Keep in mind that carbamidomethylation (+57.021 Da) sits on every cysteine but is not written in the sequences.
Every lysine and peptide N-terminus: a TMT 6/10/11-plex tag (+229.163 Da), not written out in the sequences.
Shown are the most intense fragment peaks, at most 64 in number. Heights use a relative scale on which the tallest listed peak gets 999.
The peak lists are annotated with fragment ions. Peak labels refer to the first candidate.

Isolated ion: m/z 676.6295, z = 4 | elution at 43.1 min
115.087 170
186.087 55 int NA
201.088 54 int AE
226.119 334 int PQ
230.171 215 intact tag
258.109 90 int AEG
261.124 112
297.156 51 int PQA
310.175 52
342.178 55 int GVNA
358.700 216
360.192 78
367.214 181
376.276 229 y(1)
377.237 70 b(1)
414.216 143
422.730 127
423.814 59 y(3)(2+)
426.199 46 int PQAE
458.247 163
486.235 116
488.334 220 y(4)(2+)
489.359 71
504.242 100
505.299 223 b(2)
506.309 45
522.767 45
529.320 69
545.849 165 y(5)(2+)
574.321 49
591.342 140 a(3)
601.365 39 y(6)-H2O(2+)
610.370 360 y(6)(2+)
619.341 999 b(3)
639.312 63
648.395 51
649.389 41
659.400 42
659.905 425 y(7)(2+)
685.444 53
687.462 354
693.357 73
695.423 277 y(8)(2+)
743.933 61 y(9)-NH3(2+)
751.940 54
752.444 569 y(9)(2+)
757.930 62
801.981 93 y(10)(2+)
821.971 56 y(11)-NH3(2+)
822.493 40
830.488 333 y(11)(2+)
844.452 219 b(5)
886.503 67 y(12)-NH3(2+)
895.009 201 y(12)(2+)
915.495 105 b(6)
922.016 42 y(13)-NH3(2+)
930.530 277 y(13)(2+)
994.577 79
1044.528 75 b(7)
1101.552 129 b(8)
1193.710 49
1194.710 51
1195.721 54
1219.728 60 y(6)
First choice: FQNPQAEGVNAVEDEIKK
ID confidence: very strong, 99%
Modified residues: only the fixed ones
Monoisotopic mass: 2702.4848 Da
Share of listed intensity explained: 70%
Backbone bonds with an ion: 15 of 17
Species: Rattus norvegicus
Observed mass: 2702.489 Da

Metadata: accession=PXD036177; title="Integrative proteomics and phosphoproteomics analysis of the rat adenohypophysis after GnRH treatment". In terms of species, the sample is from Rattus norvegicus. Proteolysis was carried out with trypsin. Note that the data were acquired on Q Exactive HF with HCD fragmentation.